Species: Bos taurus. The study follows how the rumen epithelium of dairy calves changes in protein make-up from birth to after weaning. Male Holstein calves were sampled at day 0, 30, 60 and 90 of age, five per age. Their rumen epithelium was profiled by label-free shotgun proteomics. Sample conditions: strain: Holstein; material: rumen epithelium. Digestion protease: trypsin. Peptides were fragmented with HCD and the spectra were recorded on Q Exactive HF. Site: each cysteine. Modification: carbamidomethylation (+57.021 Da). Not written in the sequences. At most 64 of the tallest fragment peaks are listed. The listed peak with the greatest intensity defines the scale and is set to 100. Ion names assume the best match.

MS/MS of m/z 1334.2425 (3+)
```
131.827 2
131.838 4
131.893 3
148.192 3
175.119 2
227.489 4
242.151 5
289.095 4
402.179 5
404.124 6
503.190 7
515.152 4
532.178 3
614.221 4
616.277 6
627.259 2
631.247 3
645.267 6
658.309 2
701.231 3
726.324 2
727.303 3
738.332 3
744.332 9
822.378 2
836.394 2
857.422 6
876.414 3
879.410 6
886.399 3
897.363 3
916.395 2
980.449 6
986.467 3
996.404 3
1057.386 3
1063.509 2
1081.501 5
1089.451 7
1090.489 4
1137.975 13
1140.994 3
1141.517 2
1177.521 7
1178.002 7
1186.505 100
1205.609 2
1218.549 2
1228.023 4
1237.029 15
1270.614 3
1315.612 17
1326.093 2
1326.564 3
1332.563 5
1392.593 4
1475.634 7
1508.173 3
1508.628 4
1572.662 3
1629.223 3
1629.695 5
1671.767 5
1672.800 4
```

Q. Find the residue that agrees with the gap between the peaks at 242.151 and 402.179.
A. A residue mass of 160.031, that of cysteine (C) with carbamidomethylation, matches the observed gap of 160.028.

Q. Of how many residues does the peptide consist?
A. 36 amino acid residues.

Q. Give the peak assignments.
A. y1 at 175.119; b2 at 242.151; int. QC at 289.095; b3 at 402.179; int. CQD at 404.124; int. CQDV at 503.190; b5-H2O at 627.259; b5 at 645.267; y13²⁺ at 658.309; b6-H2O at 726.324; b6-NH3 at 727.303; y14²⁺ at 738.332; b6 at 744.332; y8 at 822.378; y16²⁺ at 836.394; b7 at 857.422; y9 at 879.410; y17²⁺ at 916.395; y10 at 980.449; b8 at 986.467; y18²⁺ at 996.404; y11-H2O at 1063.509; y11 at 1081.501; y20²⁺ at 1089.451; y21²⁺ at 1137.975; y22-NH3²⁺ at 1178.002; y22²⁺ at 1186.505; y12 at 1218.549; y23-H2O²⁺ at 1228.023; y23²⁺ at 1237.029; y13 at 1315.612; y25-H2O²⁺ at 1326.093; y25-NH3²⁺ at 1326.564; b11 at 1332.563; y26²⁺ at 1392.593; y14 at 1475.634; y29²⁺ at 1572.662; y30²⁺ at 1629.223; b14 at 1629.695; y16 at 1671.767

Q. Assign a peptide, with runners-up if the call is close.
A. IQCQDVLECADPVTPPGECCPVCPHTTGGGNTNFGR (99%)

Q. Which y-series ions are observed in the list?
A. y1, y8, y9, y10, y11, y12, y13, y14, y16, y17, y18, y20, y21, y22, y23, y26, y29 and y30.

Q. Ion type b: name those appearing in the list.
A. b2, b3, b5, b6, b7, b8, b11 and b14.

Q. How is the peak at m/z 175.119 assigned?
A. m/z 175.119: y1, the last residue (R), charge 1+.